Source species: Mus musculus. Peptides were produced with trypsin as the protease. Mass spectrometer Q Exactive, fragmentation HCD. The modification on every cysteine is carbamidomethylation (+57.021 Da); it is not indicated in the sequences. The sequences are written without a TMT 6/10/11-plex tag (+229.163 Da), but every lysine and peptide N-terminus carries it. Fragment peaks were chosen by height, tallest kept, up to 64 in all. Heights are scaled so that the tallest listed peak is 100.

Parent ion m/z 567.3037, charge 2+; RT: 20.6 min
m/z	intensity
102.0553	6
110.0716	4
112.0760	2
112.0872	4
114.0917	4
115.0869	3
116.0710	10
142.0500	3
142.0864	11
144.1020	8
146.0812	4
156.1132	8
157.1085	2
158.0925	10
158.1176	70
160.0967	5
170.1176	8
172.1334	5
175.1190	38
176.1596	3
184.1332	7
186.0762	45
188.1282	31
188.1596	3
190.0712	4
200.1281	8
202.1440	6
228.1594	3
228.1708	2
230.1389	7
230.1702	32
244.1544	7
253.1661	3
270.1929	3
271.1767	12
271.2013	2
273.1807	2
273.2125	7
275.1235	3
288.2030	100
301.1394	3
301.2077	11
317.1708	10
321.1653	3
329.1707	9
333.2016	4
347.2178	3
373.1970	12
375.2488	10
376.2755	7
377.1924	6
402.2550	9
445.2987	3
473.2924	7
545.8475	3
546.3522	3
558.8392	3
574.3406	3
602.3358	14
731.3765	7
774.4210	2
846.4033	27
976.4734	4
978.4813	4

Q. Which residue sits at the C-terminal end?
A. Arginine [R].

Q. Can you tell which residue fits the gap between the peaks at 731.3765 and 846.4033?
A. Taking the difference yields 115.0268, in agreement with aspartate (D), residue mass 115.0269.

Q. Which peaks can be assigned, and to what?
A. 175.1190 y1 +R, 288.2030 y2 +L, 301.2077 b1 +A, 402.2550 b2 +T, 473.2924 b3 +A, 602.3358 b4 +E, 731.3765 b5 +E, 846.4033 b6 +D, 157.1085 y1-H2O, 158.0925 y1-NH3, 270.1929 y2-H2O, 271.1767 y2-NH3, 273.2125 a1, 445.2987 a3, 574.3406 a4, 102.0553 immonium E, 112.0872 immonium R-NH3, 230.1702 whole tag

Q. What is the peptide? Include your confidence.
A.
* ATAEEDLR	0.99

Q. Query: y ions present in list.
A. y1 and y2.

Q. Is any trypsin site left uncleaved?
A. Missed cleavages: none.

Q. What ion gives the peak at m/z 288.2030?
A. The identity of the m/z 288.2030 peak is y2: the last 2 residues (LR), charge 1+.

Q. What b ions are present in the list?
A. b1, b2, b3, b4, b5 and b6.